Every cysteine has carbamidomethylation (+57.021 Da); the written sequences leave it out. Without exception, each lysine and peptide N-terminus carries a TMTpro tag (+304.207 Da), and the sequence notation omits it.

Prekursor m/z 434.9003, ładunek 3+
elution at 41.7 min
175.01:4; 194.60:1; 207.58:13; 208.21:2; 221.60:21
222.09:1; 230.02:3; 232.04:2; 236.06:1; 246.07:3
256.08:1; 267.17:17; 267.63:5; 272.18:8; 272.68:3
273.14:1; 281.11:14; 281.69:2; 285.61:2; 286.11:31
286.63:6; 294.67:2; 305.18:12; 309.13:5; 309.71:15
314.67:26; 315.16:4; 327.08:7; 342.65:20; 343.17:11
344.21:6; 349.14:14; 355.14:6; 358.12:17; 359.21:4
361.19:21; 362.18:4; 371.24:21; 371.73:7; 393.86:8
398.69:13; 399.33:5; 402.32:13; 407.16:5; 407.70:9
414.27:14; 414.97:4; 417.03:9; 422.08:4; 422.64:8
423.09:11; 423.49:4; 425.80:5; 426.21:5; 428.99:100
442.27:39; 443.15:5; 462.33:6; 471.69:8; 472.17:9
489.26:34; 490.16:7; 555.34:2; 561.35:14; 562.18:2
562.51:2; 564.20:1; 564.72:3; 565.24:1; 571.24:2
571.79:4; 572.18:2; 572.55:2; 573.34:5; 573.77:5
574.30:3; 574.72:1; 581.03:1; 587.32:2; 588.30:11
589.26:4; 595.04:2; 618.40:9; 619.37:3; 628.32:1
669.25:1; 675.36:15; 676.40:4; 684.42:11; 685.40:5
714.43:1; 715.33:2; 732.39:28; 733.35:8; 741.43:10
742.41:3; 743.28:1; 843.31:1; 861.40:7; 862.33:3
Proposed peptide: HEGSVQWR 99%
Modifications: only the fixed ones; Chemical formula: C51[13C]7H88N16[15N]2O16; Theoretical neutral mass: 1301.6801 Da; Matched intensity: 52%; Bonds covered: 6 of 7; Source protein: DUF2617 domain-containing protein (KY5_4249, A0A291QCP6); Location: 139-146; Organism: Streptomyces formicae; Order taken from the database: W7-R8
Assignments:
361.19	y2
489.26	y3
588.30	y4
294.67	y4(2+)
675.36	y5
732.39	y6
861.40	y7
442.27	b1
221.60	b1(2+)
286.11	b2(2+)
314.67	b3(2+)
407.70	b5(2+)
343.17	y2-18
349.14	b4-18(2+)
398.69	b5-18(2+)
414.27	a1
472.17	b6(2+) or y3-17
428.99	p-18(3+)
362.18	y2 13C
443.15	b1 13C
490.16	y3 13C
589.26	y4 13C
676.40	y5 13C
733.35	y6 13C
862.33	y7 13C

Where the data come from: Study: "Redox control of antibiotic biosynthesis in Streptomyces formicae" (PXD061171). Derived from Streptomyces formicae. Sample conditions: material: whole-cell biomass; medium: SFM agar; time: 5 days growth. Peptides were produced with trypsin as the protease. Data were collected with CID fragmentation on Orbitrap Eclipse. Fragment m/z values are accurate only to about 0.5.